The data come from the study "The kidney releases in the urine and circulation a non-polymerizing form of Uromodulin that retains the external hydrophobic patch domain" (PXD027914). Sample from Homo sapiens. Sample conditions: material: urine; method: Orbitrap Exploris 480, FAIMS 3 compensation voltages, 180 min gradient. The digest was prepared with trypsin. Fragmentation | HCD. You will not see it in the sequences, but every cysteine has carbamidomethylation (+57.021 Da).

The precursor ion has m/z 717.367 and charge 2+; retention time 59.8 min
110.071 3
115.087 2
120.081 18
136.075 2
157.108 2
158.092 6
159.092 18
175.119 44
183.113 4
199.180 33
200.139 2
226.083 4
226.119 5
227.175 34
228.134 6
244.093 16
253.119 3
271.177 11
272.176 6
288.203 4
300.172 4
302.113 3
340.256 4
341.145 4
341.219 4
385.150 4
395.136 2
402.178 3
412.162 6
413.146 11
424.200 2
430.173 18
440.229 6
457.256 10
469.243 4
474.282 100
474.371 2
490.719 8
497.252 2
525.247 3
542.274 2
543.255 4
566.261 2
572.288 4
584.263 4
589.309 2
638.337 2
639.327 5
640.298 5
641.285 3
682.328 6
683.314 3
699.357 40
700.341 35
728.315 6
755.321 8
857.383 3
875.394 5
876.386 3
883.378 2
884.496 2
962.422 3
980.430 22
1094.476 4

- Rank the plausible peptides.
  ILLNPQDKDGSFS
Match confidence: 99%

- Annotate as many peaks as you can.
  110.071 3 n/a
115.087 2 n/a
120.081 18 F immonium
136.075 2 n/a
157.108 2 n/a
158.092 6 n/a
159.092 18 n/a
175.119 44 n/a
183.113 4 n/a
199.180 33 a2
200.139 2 n/a
226.083 4 n/a
226.119 5 n/a
227.175 34 b2
228.134 6 n/a
244.093 16 n/a
253.119 3 y2
271.177 11 n/a
272.176 6 n/a
288.203 4 n/a
300.172 4 n/a
302.113 3 n/a
340.256 4 b3
341.145 4 internal PQD
341.219 4 internal LLN
385.150 4 n/a
395.136 2 n/a
402.178 3 n/a
412.162 6 n/a
413.146 11 n/a
424.200 2 n/a
430.173 18 n/a
440.229 6 n/a
457.256 10 n/a
469.243 4 internal PQDK
474.282 100 n/a
474.371 2 n/a
490.719 8 y9++
497.252 2 n/a
525.247 3 n/a
542.274 2 n/a
543.255 4 n/a
566.261 2 n/a
572.288 4 n/a
584.263 4 internal PQDKD
589.309 2 n/a
638.337 2 n/a
639.327 5 n/a
640.298 5 y6
641.285 3 internal PQDKDG
682.328 6 n/a
683.314 3 n/a
699.357 40 n/a
700.341 35 n/a
728.315 6 n/a
755.321 8 y7
857.383 3 n/a
875.394 5 n/a
876.386 3 n/a
883.378 2 y8
884.496 2 n/a
962.422 3 y9-H2O
980.430 22 y9
1094.476 4 y10

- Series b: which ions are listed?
  b2 and b3.

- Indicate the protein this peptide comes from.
  Polymeric immunoglobulin receptor (PIGR, P01833), residues 297 to 309.

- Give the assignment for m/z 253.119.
  m/z 253.119: y2, the last 2 residues (FS), charge 1+.